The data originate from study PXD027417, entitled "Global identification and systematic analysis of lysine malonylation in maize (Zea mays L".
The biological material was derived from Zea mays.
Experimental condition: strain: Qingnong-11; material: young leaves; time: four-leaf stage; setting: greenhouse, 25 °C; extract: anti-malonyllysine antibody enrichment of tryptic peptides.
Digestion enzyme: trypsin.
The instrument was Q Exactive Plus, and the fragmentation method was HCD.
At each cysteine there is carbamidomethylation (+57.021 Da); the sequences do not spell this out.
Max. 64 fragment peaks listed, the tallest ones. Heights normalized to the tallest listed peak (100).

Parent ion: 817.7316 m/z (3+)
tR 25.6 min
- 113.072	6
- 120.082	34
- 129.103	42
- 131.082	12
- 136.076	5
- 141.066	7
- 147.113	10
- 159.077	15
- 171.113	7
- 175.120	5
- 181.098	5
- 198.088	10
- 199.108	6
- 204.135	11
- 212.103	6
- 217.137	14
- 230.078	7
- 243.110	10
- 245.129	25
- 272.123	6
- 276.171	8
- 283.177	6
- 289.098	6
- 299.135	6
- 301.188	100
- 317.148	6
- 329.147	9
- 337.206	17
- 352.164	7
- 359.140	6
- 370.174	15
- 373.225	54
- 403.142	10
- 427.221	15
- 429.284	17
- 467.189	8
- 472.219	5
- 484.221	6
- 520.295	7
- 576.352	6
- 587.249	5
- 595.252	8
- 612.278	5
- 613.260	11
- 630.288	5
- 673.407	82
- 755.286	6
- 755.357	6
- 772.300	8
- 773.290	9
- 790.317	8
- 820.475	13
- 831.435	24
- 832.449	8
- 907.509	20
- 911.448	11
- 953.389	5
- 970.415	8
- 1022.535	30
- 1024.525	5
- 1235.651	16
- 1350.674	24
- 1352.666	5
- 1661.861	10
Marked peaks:
- 120.082: immonium F
- 129.103: y1-H2O
- 131.082: a2
- 141.066: b2-H2O
- 147.113: y1
- 159.077: b2
- 171.113: internal PT-CO
- 181.098: internal PT-H2O
- 198.088: b3-H2O
- 199.108: internal PT
- 204.135: y2
- 217.137: internal FP-CO
- 230.078: internal DGG
- 243.110: internal NQ
- 245.129: internal FP
- 272.123: internal GVD
- 276.171: internal FK
- 283.177: y3-H2O
- 289.098: internal QC
- 299.135: b4-H2O
- 301.188: y3
- 317.148: b4
- 329.147: internal DGGV
- 337.206: y6^2
- 359.140: internal CPT
- 370.174: b5-H2O
- 373.225: internal PFK
- 403.142: internal NQC
- 427.221: internal PTID
- 429.284: y4
- 472.219: internal CPTI
- 484.221: b6-H2O
- 520.295: internal FPFK
- 576.352: y5
- 612.278: b7-H2O
- 613.260: b7-NH3
- 630.288: b7
- 673.407: y6
- 772.300: b8-H2O
- 773.290: b8-NH3
- 790.317: b8
- 820.475: y7
- 831.435: y16^2
- 907.509: y8
- 911.448: y17^2
- 970.415: b10-H2O
- 1022.535: y9
- 1235.651: y12
- 1350.674: y13
- 1661.861: y16
Top hit: GTGTANQCPTIDGGVDSFPFKPGK 99%
Molecular formula: C106H163N29O36S
Matched intensity: 90%
Bond coverage: 15 of 23
Residues the ladder does not order: G1-T2, G3-T4, A5-Q7, P9-I11, G13-V15